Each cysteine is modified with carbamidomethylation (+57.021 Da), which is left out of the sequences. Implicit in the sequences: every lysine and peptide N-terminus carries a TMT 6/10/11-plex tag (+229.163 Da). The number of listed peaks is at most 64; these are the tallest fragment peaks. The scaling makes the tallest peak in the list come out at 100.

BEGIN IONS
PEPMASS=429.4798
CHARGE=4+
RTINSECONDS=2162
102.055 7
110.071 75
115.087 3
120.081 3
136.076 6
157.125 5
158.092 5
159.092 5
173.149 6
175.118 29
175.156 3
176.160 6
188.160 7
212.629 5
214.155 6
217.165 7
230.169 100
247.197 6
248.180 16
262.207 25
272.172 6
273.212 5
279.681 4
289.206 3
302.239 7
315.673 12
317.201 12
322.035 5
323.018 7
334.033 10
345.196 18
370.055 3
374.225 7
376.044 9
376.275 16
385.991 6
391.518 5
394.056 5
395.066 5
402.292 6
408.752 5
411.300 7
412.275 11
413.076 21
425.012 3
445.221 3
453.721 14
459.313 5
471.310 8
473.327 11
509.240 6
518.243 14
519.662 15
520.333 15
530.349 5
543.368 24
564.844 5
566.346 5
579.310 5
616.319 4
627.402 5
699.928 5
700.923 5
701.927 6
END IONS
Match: SLLHEGSESTNRR
Chance of being right: 0.90
Modified residues: only the fixed ones
Calculated monoisotopic mass: 1713.8961 Da
Share of listed intensity explained: 46%
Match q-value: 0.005
From protein: Phosphatidylinositol 3,4,5-trisphosphate 5-phosphatase 1 (Inpp5d, Q9ES52)
Location: 284-296
Neutral mass: 1713.890 Da
Order not fixed by the main ion series: G6-R12
Assigned peaks:
ion	m/z
immonium E	102.055
immonium H	110.071
y1-NH3	158.092
y1	175.118
whole tag	230.169
a1	289.206
b1	317.201
y10 3+	391.518
a2	402.292
b2-H2O	412.275
y8 2+	453.721
y9-H2O 2+	509.240
y9 2+	518.243
b3	543.368
y5-NH3	616.319

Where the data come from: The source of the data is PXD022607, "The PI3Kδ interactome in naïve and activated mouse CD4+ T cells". The specimen is from Mus musculus. Sample conditions: material: CD4+ T cell blasts; extract: streptavidin affinity purification; mixed: p110δ-AviTag vs control pull-down, unstimulated vs TCR-stimulated. The protease used was trypsin. Which instrument and fragmentation? Q Exactive Plus and HCD.